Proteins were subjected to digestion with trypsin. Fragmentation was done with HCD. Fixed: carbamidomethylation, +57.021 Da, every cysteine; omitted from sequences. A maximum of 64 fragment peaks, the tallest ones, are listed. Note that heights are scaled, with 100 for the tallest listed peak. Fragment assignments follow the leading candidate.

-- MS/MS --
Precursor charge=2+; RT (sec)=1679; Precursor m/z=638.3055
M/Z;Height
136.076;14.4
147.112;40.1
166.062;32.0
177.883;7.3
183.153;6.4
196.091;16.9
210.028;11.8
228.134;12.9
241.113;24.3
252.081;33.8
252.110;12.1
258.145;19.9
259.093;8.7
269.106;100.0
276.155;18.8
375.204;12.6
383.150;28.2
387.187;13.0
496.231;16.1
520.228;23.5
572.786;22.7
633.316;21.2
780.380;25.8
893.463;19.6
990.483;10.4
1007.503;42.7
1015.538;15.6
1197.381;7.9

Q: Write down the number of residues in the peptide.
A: Peptide length = 10 residues.

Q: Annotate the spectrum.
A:
269.106,b2
1007.503,y8
147.112,y1
383.150,b3
780.380,y6
241.113,a2
520.228,y4
572.786,y9++
633.316,y5
258.145,y2-H2O
893.463,y7
276.155,y2
496.231,b4
387.187,y3-H2O
228.134,internal NL
375.204,internal NLF
252.110,internal HN
990.483,y8-NH3
259.093,internal EE

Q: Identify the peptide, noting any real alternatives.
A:
* MHNLFLDEEK: 99%

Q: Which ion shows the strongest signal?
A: m/z 269.106 = b2; the first 2 residues (MH), charge 1+.